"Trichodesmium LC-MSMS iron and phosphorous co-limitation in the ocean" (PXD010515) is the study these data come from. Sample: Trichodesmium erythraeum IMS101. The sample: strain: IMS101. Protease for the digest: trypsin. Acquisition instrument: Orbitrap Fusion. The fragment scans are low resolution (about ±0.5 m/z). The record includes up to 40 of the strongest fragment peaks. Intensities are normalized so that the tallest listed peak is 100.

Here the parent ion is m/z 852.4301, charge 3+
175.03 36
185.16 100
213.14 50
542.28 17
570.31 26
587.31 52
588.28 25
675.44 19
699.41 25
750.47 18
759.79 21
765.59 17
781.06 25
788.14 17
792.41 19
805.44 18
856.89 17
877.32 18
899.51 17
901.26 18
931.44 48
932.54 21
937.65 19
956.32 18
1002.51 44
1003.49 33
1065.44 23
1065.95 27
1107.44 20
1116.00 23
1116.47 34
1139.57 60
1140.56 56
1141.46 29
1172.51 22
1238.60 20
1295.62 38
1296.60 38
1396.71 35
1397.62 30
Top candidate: VILTSNSEEWTGVHATQDALLDR - 0.99
Modifications: none
Molecular formula: C110H175N31O39
Calculated monoisotopic mass: 2554.2663 Da
Mass error: +0.8 ppm
Explained intensity: 62%
Bonds covered: 12 of 22
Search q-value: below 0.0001
Order not fixed by the main ion series: V1-I2, S5-E8, E9-W10, T16-D18, A19-D22
Peak annotations: {"a2": 185.16, "y10": 1139.57, "y5": 587.31, "b2": 213.14, "y8": 931.44, "y9": 1002.51, "y12": 1295.62, "y12 iso1": 1296.60, "y1": 175.03, "y13": 1396.71, "y9 iso1": 1003.49, "y13 iso1": 1397.62, "y5-17 or y10^2": 570.31, "y5 iso1": 588.28, "y20^2": 1116.00, "y19^2": 1065.44, "y21^2": 1172.51, "y8 iso1": 932.54, "y11": 1238.60, "y15^2": 856.89}